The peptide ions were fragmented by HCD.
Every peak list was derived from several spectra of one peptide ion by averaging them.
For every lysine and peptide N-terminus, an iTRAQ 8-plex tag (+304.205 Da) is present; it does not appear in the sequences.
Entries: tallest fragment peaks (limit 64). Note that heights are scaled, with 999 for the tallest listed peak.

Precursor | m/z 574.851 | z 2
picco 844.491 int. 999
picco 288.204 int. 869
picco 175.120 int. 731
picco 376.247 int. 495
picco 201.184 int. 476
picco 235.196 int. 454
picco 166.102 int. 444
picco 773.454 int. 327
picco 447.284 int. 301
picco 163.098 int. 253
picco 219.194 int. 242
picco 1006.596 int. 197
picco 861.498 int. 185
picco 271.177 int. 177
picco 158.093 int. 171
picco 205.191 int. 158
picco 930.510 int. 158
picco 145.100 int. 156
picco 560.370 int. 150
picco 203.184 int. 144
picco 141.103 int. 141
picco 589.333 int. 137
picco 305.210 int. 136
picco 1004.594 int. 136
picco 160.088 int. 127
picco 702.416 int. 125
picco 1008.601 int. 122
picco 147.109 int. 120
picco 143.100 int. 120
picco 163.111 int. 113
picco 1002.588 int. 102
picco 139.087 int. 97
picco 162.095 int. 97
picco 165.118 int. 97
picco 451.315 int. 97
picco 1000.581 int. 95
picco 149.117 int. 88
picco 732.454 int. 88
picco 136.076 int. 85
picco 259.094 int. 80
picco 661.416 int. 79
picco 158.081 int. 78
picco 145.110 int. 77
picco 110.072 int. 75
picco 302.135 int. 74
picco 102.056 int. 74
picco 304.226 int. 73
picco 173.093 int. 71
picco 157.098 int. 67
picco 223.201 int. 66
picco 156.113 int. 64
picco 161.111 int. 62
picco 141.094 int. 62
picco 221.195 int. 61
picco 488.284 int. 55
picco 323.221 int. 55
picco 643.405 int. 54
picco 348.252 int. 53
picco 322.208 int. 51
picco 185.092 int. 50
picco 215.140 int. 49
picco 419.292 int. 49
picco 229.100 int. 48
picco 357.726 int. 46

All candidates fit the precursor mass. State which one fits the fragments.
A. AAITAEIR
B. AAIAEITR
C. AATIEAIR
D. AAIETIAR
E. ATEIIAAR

It is A, AAITAEIR. Matches among the b and y ions: 12 for A, 7 for B, 9 for C, 7 for D and 3 for E.

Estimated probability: 0.95
Explained peaks: y1 (175.120), y2 (288.204), y4 (488.284), y5 (589.333), y6 (702.416), y7 (773.454), b1 (376.247), b2 (447.284), b3 (560.370), b4 (661.416), b5 (732.454), b6 (861.498), y1-NH3 (158.093), y2-NH3 (271.177), b4-H2O (643.405), a1 (348.252), a2 (419.292), int(TAE) (302.135), imm E (102.056), cleaved tag (305.210)